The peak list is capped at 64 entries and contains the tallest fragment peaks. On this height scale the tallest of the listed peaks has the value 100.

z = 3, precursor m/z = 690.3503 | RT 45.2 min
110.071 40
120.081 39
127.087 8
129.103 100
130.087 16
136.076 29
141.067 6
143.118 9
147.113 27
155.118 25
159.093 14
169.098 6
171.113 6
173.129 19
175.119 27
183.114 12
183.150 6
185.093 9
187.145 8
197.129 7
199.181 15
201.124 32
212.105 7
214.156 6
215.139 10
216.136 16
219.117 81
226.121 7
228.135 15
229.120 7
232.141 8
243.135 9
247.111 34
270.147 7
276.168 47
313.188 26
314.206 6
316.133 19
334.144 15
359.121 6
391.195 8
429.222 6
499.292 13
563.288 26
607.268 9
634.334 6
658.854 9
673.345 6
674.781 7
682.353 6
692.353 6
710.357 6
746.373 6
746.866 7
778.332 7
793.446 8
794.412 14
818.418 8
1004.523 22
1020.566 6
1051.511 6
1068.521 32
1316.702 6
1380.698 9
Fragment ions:
* 147.113 = y1+ +K
* 563.288 = y5+
* 710.357 = y6+ +F
* 1068.521 = y9+ +PNF
* 1380.698 = y12+ +PSK
* 247.111 = b2+ +M(+15.99)V
* 334.144 = b3+ +S
* 129.103 = y1-H2O+
* 130.087 = y1-NH3+
* 499.292 = y5-CH4SO+
* 1004.523 = y9-CH4SO+
* 1316.702 = y12-CH4SO+
* 746.373 = y13-H2O++
* 746.866 = y13-NH3++
* 183.114 = b2-CH4SO+
* 270.147 = b3-CH4SO+
* 316.133 = b3-H2O+
* 219.117 = a2+
* 313.188 = internal PSK
* 314.206 = internal SIL
* 120.081 = imm F
Proposed sequence: M(+15.99)VSILEPSKPNFFPAM(+15.99)TK, 90%
Mods: oxidation on M1 and oxidation on M16
Calculated monoisotopic mass: 2068.0373 Da
Bonds covered: 7 of 17
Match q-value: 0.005
Order not shown by the fragments: M1-V2, I4-E6, P7-K9, P10-F12, P14-T17

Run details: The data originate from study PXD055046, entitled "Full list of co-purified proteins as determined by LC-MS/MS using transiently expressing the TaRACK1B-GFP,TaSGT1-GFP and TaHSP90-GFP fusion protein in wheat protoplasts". The material is from Triticum aestivum. The sample: material: protoplasts; genotype: transient expression of TaSGT1-GFP; treatment: bait TaSGT1-GFP; time: 16 h after transfection; extract: immunoprecipitation eluate. Peptides were generated by digestion with trypsin. Fragmented using HCD.